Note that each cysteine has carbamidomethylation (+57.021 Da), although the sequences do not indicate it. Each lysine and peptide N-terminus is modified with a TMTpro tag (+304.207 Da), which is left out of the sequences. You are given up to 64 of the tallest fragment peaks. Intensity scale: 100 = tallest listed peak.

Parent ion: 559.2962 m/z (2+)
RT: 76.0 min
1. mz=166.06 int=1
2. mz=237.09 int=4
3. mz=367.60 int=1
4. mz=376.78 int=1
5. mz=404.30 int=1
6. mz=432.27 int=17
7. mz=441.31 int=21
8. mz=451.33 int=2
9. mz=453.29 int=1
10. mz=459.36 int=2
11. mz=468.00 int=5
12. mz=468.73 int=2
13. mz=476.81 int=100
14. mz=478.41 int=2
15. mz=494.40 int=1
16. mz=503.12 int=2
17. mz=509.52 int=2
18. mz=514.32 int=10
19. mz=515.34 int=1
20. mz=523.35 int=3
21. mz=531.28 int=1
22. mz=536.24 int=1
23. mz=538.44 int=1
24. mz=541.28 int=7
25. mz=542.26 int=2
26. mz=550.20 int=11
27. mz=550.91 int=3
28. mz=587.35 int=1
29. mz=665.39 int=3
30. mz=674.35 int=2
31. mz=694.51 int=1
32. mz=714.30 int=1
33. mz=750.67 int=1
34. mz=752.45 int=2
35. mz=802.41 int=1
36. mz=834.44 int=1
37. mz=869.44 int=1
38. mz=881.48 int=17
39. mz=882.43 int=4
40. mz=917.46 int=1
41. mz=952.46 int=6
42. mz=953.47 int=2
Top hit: VNFSEAF [almost certain]
Modifications: only the fixed ones; Elemental formula: C46[13C]7H77N9[15N]2O15; Calculated monoisotopic mass: 1116.5776 Da; Precursor mass error: +0.2 ppm; Explained intensity: 19%; Backbone bonds with an ion: 4 of 6; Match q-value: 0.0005; Termini: one end was not made by the enzyme; Order taken from the database: V1-F3
Peaks accounted for: 881.48 -> b(5) | 550.20 -> precursor-H2O 2+ | 952.46 -> b(6) | 237.09 -> y(2) | 882.43 -> b(5) isotope | 665.39 -> b(3) | 752.45 -> b(4) | 953.47 -> b(6) isotope

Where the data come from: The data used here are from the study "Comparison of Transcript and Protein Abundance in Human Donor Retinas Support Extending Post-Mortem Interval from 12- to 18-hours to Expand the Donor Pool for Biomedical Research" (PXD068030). The sample analysed here came from Homo sapiens. Sample details: material: retina (macular punch inferior to fovea); mixed in multiplex: post-mortem interval 12 h and 18 h, 7 donors; fraction: high pH fraction 22% acetonitrile. Digestion of the proteins employed trypsin. Spectra were acquired by CID fragmentation; the instrument was Orbitrap Eclipse. Low-resolution MS/MS; allow 0.5 m/z on fragment masses.